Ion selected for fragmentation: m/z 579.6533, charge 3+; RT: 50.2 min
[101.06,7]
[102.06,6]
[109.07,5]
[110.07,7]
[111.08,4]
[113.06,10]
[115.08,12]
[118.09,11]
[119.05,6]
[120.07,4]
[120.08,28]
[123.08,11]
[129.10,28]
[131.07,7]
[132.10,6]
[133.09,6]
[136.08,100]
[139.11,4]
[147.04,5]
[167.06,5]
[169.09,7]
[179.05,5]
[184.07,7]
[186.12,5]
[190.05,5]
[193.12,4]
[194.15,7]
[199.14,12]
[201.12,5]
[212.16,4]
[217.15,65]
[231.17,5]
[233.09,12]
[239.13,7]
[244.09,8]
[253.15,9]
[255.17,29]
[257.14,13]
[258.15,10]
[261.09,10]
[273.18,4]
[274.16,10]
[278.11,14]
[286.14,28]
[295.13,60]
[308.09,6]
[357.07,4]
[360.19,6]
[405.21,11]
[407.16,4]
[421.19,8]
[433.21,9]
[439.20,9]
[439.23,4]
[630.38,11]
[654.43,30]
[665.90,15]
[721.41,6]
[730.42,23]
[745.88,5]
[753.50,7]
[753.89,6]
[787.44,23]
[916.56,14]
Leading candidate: YNEATGGKYVPRAVLV
Certainty: 99%
Mods: none | Calculated mass: 1735.9257 Da | Precursor error: +7.1 ppm | Share of listed intensity explained: 35% | Species: Mus musculus | Observed mass: 1735.938 Da
Peaks accounted for:
[101.06,7] "none"
[102.06,6] "immonium E"
[109.07,5] "none"
[110.07,7] "none"
[111.08,4] "none"
[113.06,10] "none"
[115.08,12] "none"
[118.09,11] "y1"
[119.05,6] "none"
[120.07,4] "none"
[120.08,28] "none"
[123.08,11] "none"
[129.10,28] "none"
[131.07,7] "none"
[132.10,6] "none"
[133.09,6] "none"
[136.08,100] "immonium Y"
[139.11,4] "none"
[147.04,5] "none"
[167.06,5] "none"
[169.09,7] "none"
[179.05,5] "none"
[184.07,7] "none"
[186.12,5] "none"
[190.05,5] "none"
[193.12,4] "none"
[194.15,7] "none"
[199.14,12] "none"
[201.12,5] "none"
[212.16,4] "none"
[217.15,65] "none"
[231.17,5] "y2"
[233.09,12] "none"
[239.13,7] "none"
[244.09,8] "none"
[253.15,9] "none"
[255.17,29] "none"
[257.14,13] "none"
[258.15,10] "none"
[261.09,10] "b2-NH3"
[273.18,4] "none"
[274.16,10] "none"
[278.11,14] "b2"
[286.14,28] "none"
[295.13,60] "none"
[308.09,6] "none"
[357.07,4] "none"
[360.19,6] "int(YVP)"
[405.21,11] "none"
[407.16,4] "b3"
[421.19,8] "none"
[433.21,9] "none"
[439.20,9] "none"
[439.23,4] "none"
[630.38,11] "y12 2+"
[654.43,30] "y6"
[665.90,15] "y13 2+"
[721.41,6] "y14-H2O 2+"
[730.42,23] "y14 2+"
[745.88,5] "none"
[753.50,7] "y7"
[753.89,6] "b14 2+"
[787.44,23] "y15 2+"
[916.56,14] "y8"

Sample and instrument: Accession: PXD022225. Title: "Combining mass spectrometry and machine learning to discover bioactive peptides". Taxon: Mus musculus. The sample: material: brain; strain: C57BL/KS; genotype: Lepr db/+; health: lean control; time: age 15 weeks. A protease was not used on the sample before the peptides were measured. MS2 fragmentation method: HCD.